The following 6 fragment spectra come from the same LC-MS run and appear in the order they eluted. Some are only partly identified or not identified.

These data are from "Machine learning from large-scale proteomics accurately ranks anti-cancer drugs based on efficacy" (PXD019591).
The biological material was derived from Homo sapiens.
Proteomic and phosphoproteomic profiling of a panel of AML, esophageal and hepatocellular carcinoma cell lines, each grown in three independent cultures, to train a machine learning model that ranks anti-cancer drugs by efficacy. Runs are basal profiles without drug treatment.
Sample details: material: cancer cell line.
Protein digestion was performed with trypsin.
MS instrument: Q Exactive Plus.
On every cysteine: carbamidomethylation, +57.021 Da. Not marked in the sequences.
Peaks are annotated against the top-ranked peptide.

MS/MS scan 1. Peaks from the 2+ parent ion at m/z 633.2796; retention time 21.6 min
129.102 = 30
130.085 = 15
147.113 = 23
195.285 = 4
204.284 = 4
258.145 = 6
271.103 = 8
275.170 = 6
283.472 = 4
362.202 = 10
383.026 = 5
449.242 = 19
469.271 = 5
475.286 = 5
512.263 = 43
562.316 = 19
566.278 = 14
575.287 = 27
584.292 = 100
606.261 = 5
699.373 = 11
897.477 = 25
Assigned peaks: y1 +K = 147.113, y2 +Q = 275.170, y3 +S = 362.202, y4 +L = 475.286, y5 +S = 562.316, y6 +H = 699.373, y8 +PT = 897.477, y8(2+) = 449.242, y1-H2O = 129.102, y1-NH3 = 130.085, y2-NH3 = 258.145, y10-H3PO4(2+) = 512.263, b4-H3PO4 = 271.103, b7-H3PO4 = 606.261, precursor-H3PO4(2+) = 584.292
Candidate peptides:
1. GSGS(+79.97)PTHSLSQK - 98%
Modified residues: phosphorylation on S4
Calculated mass: 1264.5449 Da
Intensity explained: 84%

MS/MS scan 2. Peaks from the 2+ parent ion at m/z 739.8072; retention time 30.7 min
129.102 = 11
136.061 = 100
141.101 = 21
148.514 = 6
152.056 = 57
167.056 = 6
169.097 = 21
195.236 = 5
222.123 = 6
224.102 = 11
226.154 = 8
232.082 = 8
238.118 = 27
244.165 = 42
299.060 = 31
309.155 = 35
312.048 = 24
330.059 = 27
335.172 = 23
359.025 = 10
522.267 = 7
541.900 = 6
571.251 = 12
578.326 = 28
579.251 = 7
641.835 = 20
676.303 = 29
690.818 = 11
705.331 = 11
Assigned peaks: y2 +PK = 244.165, y5 +PGT(+79.97) = 579.251, y6 +P = 676.303, b2 +AP = 169.097, y1-H2O = 129.102, y2-H2O = 226.154, y6-H3PO4 = 578.326, y12-H3PO4(2+) = 571.251, b3-H2O = 222.123, b4-H3PO4 = 309.155, b9-H3PO4 = 705.331, a2 = 141.101, precursor-H3PO4(2+) = 690.818
Candidate peptides:
1. APAS(+79.97)PGAGNPPGT(+79.97)PK - 90%
Modified residues: phosphorylation on S4 and phosphorylation on T13
Calculated mass: 1477.6004 Da
Intensity explained: 40%

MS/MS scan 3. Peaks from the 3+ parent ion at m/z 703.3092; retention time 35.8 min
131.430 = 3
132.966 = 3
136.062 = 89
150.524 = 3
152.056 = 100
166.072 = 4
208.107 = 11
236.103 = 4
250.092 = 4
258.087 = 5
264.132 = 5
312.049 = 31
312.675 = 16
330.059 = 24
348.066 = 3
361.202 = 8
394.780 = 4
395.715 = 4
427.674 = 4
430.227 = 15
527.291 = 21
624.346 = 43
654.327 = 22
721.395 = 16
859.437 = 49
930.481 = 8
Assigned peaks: y5 = 527.291, y6 +P = 624.346, y6(2+) = 312.675, y7 +P = 721.395, y7(2+) = 361.202, y8-H3PO4(2+) = 395.715
Candidate peptides:
1. AGSSPCLGSSSAASS(+79.97)PPPPASR - 45%
2. AGSSPCLGSSSAAS(+79.97)SPPPPASR - 10%
The fragments leave the site open.

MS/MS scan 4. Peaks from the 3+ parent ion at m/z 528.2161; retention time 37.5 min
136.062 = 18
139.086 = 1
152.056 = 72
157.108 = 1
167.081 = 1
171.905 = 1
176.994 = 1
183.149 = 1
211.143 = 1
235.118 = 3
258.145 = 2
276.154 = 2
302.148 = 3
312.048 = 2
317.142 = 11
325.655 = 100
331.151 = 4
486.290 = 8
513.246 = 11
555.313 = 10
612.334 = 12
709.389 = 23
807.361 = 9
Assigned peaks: y2 +EK = 276.154, y4 +PI = 486.290, y7 +PGS(+79.97) = 807.361, b2 +HP = 235.118, y2-H2O = 258.145, y5-H3PO4 = 555.313, y6-H3PO4 = 612.334, y7-H3PO4 = 709.389, b3-H2O = 331.151
Candidate peptides:
1. HPNYS(+79.97)PPGS(+79.97)PIEK - 95%
Modified residues: phosphorylation on S5 and phosphorylation on S9
Calculated mass: 1581.6266 Da
Intensity explained: 24%

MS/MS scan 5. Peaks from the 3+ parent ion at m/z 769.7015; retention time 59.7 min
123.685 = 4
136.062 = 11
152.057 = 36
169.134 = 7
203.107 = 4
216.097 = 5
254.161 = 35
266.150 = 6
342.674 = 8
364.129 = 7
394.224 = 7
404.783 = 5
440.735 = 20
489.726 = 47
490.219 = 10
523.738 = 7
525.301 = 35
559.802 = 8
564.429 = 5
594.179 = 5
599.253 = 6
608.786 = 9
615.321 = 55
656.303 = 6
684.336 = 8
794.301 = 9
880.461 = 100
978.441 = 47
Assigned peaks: y6 = 615.321, y9 +PVS(+79.97) = 978.441, y9(2+) = 489.726, b2 +RP = 254.161, b10(2+) = 523.738, b12(2+) +LG = 608.786, y7-H3PO4 = 684.336, y7-H3PO4(2+) = 342.674, y9-H3PO4 = 880.461, y9-H3PO4(2+) = 440.735, b4-H3PO4 = 394.224, b12-H3PO4(2+) = 559.802, GSA internal = 216.097, PVS(+79.97) internal = 364.129
Candidate peptides:
1. RPAS(+79.97)PSALGELGLPVS(+79.97)PGSAQR - 75%
2. RPASPS(+79.97)ALGELGLPVS(+79.97)PGSAQR - 15%
The fragments leave the site open.

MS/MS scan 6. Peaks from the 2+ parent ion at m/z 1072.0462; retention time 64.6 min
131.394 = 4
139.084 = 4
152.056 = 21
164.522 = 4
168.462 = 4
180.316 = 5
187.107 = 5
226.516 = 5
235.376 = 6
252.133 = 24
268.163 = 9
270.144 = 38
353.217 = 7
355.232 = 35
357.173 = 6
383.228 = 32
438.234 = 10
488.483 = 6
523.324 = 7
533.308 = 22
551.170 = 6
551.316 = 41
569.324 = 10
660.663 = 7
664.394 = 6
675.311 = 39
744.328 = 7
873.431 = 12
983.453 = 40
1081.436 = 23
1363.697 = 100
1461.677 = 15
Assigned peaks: y6 = 675.311, y10 = 1081.436, y14 = 1461.677, b2 +SV = 187.107, b6 = 569.324, y7-H3PO4 = 744.328, y10-H3PO4 = 983.453, y14-H3PO4 = 1363.697, b6-H2O = 551.316, b7-H2O = 664.394, PTA-H2O internal = 252.133, PAV internal = 268.163, PTA internal = 270.144, AIPA internal = 353.217, LPTA internal = 383.228
Candidate peptides:
1. SVLPTAIPAVLPAAS(+79.97)PCSSPK - 90%
Modified residues: phosphorylation on S15
Calculated mass: 2142.0796 Da
Intensity explained: 71%